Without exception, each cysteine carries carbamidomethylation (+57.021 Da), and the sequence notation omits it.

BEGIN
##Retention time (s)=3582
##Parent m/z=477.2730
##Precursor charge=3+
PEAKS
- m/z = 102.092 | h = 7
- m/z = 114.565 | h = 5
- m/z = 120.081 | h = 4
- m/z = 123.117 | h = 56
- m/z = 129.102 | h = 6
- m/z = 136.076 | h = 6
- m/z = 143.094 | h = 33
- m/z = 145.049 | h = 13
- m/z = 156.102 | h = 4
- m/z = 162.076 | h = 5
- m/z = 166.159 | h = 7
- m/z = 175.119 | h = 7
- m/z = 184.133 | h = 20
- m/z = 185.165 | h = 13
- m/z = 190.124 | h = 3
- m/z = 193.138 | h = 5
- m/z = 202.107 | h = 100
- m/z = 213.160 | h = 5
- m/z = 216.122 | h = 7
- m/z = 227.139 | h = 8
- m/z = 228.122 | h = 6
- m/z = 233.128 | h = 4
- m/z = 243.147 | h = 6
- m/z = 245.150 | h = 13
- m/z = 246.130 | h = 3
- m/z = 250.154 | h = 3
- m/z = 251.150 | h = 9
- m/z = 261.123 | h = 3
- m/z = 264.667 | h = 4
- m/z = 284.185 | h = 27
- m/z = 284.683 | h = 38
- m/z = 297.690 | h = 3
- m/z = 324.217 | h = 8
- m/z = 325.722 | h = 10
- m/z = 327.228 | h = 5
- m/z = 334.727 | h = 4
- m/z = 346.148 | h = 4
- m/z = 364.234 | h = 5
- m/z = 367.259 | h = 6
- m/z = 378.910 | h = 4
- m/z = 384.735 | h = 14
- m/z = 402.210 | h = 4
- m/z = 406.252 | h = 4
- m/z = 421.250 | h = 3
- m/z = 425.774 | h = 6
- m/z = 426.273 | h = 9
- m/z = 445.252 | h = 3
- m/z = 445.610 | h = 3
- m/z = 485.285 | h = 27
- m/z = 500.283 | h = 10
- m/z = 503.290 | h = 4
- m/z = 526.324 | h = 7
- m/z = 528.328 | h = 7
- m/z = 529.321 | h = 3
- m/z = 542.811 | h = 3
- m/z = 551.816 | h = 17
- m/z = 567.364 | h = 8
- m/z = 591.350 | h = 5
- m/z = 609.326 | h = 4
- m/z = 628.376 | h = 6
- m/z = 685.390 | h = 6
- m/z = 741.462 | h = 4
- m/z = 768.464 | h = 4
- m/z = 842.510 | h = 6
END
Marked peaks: imm(F) 120.081, y1 175.119, a2 185.165, b2 213.160, y4 500.283, y9-H2O 2+ 542.811, y9 2+ 551.816, y10 2+ 609.326, y5 628.376, y6 741.462, y7 842.510
Proposed peptides:
- VLDP(ox)FTIKPLDR (30%)
Observed mass: 1428.797 Da

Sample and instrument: The biological material was derived from Mus musculus. Experimental condition: strain: C57BL/6; material: jejunum enterocytes. Protease for the digest: trypsin. For these spectra the fragmentation method was HCD.